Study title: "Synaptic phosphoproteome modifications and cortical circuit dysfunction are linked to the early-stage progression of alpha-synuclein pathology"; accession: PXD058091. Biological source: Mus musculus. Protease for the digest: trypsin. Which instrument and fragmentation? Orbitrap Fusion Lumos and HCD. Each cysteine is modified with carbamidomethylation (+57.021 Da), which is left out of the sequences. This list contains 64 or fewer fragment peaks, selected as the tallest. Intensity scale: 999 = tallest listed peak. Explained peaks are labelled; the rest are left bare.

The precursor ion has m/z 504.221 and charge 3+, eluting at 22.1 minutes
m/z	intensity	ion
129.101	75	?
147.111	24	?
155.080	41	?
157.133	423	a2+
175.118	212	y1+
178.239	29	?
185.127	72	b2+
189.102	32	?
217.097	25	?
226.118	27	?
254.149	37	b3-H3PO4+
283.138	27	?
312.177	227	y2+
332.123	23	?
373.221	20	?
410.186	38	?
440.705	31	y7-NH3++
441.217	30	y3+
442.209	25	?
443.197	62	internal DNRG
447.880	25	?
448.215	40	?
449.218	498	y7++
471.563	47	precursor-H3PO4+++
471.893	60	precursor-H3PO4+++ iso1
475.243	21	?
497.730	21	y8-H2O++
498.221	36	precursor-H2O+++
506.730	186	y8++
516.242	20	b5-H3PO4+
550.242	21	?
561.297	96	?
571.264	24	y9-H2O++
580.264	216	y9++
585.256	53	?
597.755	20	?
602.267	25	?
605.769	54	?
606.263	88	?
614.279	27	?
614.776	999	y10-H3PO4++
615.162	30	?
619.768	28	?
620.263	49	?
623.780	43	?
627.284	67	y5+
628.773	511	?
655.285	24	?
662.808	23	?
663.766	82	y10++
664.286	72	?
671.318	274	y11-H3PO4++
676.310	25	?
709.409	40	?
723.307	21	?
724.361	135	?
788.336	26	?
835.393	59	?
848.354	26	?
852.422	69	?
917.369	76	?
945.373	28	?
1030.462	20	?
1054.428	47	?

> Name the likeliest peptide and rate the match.
ALS[+79.9663]FDNRGEEHR (confidence 99%)

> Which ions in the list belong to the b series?
b2.

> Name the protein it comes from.
Protein kinase C epsilon type (Prkce, P16054), residues 366 to 377.

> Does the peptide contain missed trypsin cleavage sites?
1 left uncut: after R7.

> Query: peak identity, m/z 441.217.
You are looking at y3+ at m/z 441.217, which corresponds to the last 3 residues (EHR), charge 1+.